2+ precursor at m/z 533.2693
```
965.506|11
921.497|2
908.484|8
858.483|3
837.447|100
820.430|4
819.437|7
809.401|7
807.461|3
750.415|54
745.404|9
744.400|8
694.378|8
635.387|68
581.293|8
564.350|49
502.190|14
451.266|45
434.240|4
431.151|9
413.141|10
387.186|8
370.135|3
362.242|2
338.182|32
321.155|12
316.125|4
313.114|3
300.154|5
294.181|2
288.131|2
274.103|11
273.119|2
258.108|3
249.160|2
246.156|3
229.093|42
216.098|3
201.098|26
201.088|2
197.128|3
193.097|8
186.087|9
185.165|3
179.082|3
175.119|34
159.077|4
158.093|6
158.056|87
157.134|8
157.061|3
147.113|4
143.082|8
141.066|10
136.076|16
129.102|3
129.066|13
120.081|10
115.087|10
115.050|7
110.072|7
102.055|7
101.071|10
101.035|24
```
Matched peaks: 175.119 [y1], 338.182 [y2], 451.266 [y3], 564.350 [y4], 635.387 [y5], 750.415 [y6], 837.447 [y7], 908.484 [y8], 965.506 [y9], 101.035 [b1], 158.056 [b2], 229.093 [b3], 316.125 [b4], 431.151 [b5], 502.190 [b6], 158.093 [y1-NH3], 321.155 [y2-NH3], 434.240 [y3-NH3], 819.437 [y7-H2O], 413.141 [b5-H2O], 201.098 [a3], 288.131 [a4], 101.071 [internal-GA-CO], 129.066 [internal-GA], 141.066 [internal-AS-H2O], 159.077 [internal-AS], 216.098 [internal-GAS], 274.103 [internal-ASD], 300.154 [internal-DAL], 387.186 [internal-SDAL], 136.076 [Imm-Y]
Shortlist:
#1 [Carbamyl]-GGASDALLYR: good
Modified residues: carbamylation on the N-terminus; Formula: C45H72N14O16; Theoretical neutral mass: 1064.5251 Da; Error: -1.0 ppm; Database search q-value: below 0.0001; From protein: Cytochrome c oxidase subunit 7A2, mitochondrial (Cox7a2, P48771); Location: 47-56; Observed mass: 1064.524 Da; Residues the ladder does not order: none

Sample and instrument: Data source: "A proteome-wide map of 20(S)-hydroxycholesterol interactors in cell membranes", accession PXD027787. The analysed material came from Mus musculus. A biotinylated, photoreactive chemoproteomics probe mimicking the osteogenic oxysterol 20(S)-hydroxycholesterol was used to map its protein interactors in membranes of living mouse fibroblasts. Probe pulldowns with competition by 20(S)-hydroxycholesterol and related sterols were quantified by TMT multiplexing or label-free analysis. The sample: strain: NIH3T3; material: cell lysate; extract: biotinylated 20(S)-hydroxycholesterol probe pulldown. Enzyme: trypsin. Fragmentation by HCD.